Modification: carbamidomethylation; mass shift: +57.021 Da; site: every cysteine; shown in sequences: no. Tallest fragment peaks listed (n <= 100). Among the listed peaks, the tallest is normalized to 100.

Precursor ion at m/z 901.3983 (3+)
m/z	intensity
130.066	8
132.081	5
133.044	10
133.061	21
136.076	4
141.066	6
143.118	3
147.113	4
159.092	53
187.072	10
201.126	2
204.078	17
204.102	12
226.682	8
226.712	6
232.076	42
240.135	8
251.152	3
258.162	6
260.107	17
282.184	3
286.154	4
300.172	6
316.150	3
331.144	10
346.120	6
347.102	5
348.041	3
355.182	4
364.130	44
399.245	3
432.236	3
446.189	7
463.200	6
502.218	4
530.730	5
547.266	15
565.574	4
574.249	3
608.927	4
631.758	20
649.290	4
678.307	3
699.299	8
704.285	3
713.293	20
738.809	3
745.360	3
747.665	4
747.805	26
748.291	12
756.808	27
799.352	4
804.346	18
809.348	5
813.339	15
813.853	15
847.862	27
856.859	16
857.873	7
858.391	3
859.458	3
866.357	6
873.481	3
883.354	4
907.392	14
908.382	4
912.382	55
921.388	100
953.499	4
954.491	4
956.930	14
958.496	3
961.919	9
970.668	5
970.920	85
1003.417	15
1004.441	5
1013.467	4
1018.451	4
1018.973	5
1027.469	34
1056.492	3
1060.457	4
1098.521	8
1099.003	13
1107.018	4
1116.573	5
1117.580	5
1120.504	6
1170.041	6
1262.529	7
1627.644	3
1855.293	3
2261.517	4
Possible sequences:
#1 RFQDMMGHGSDYSLSEVLWVCAN: confident
Mods: only the fixed ones
Mass error: +0.3 ppm
Bonds covered: 20 of 22
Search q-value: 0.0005
Source protein: X-ray repair cross-complementing protein 6 (XRCC6, P12956)
Organism: Homo sapiens
Neutral mass: 2701.173 Da
Cleavage: one end was not made by the enzyme
Order not shown by the fragments: R1-Q3
Assigned peaks: 921.388 b16++, 970.920 b17++, 912.382 b16-H2O++, 159.092 immonium W, 364.130 y3+, 232.076 internal CA, 1027.469 b18++, 847.862 b15-H2O++, 756.808 b13++, 747.805 b13-H2O++, 133.061 y1+, 631.758 b11++, 713.293 b12++, 804.346 b14-H2O++, 260.107 internal VC, 856.859 b15++, 813.339 b14++, 547.266 b4+, 1003.417 b8+, 204.102 y2+, 748.291 b13-NH3++, 187.072 y2-NH3+, 331.144 b5-NH3++, 133.044 immonium C(cam), 961.919 b17-H2O++, 446.189 internal WVC, 1262.529 b11+, 463.200 y4+, 1170.041 b20++, 1120.504 b19++, 346.120 y3-H2O+, 866.357 b7+, 300.172 internal LW, 258.162 internal WV-CO, 1004.441 y18-NH3++, 809.348 b6+, 530.730 b9++, 347.102 y3-NH3+, 649.290 y5+, 1060.457 b9+, 286.154 internal WV, 136.076 immonium Y, 1018.451 b18-H2O++, 502.218 b8++, 574.249 b10++, 316.150 internal SEV, 432.236 b3+, 704.285 b12-H2O++, 678.307 b5+, 201.126 internal SL

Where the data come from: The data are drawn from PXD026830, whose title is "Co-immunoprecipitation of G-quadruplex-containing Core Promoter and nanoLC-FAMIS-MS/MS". Sample: Homo sapiens. Sample details: strain: HEK293T; material: nuclear extract; extract: pull-down with biotinylated G4-containing core promoter DNA; treatment: vehicle (DMSO). Digestion: trypsin. Data were collected with HCD fragmentation on Orbitrap Exploris 480.